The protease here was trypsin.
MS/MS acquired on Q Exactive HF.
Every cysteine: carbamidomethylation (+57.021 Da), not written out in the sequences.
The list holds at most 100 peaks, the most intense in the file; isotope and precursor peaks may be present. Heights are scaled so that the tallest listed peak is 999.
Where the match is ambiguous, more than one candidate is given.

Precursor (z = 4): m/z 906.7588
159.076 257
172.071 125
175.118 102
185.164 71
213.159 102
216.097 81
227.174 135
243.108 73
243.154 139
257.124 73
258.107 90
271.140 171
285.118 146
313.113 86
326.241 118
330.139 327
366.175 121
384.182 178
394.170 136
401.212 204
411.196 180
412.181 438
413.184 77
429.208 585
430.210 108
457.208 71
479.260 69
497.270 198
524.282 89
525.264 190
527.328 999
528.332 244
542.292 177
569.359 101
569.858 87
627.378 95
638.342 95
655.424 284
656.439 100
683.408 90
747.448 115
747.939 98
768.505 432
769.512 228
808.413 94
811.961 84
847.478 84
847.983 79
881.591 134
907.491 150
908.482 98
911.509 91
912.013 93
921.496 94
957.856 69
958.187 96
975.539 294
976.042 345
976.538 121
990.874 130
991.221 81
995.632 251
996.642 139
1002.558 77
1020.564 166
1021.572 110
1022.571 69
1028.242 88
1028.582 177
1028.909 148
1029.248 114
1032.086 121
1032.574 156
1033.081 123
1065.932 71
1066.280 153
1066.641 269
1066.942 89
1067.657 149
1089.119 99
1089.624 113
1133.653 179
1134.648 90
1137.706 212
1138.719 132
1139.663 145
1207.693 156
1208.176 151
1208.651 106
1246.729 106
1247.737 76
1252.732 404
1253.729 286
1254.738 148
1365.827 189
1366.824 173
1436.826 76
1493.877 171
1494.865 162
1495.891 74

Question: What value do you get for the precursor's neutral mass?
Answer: First m/z − 1.00728, then × 4: 3623.006 Da.

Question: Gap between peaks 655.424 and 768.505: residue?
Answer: Observed 113.081, residue mass 113.084, matched to leucine or isoleucine (L/I).

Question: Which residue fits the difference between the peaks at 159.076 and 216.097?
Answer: The residue mass of glycine (G) is 57.021, which matches the gap of 57.021.

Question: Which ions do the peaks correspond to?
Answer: 175.118 y1 +R, 527.328 y5, 655.424 y6 +K, 768.505 y7 +L, 881.591 y8 +I, 995.632 y9 +N, 1137.706 y11 +AA, 569.359 y11++, 1252.732 y12 +D, 1365.827 y13 +I, 683.408 y13++, 1493.877 y15 +GA, 747.448 y15++, 811.961 y16++ +E, 847.478 y17++ +A, 911.509 y19++ +GA, 975.539 y21++ +GA, 1032.086 y22++ +I, 1028.242 y31+++, 1065.932 y32+++ +I, 159.076 b2 +SA, 216.097 b3 +G, 330.139 b4 +N, 429.208 b5 +V, 542.292 b6 +I, 313.113 b4-NH3, 411.196 b5-H2O, 412.181 b5-NH3, 524.282 b6-H2O, 525.264 b6-NH3, 638.342 b7-NH3, 921.496 b19-H2O++, 401.212 a5, 172.071 internal GN, 185.164 internal VI-CO, 213.159 internal VI, 227.174 internal IL, 243.108 internal AGN, 257.124 internal AAN, 258.107 internal AEG, 271.140 internal GNV, 326.241 internal VIL, 366.175 internal EVH, 413.184 b5-NH3 M+1, 430.210 b5 M+1, 528.332 y5 M+1, 569.858 y11++ M+1, 769.512 y7 M+1, 847.983 y17++ M+1, 912.013 y19++ M+1, 976.042 y21++ M+1, 976.538 y21++ M+2, 996.642 y9 M+1, 1028.582 y31+++ M+1, 1028.909 y31+++ M+2, 1029.248 y31+++ M+3, 1138.719 y11 M+1, 1253.729 y12 M+1, 1254.738 y12 M+2, 1366.824 y13 M+1

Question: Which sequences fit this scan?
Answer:
1. SAGNVILVIDEVHTLIGAGAAEGAIDAANILKPALAR - 99%

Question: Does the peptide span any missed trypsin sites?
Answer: Zero.

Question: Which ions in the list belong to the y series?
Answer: y1, y5, y6, y7, y8, y9, y11, y12, y13, y15, y16, y17, y19, y21, y22, y31 and y32.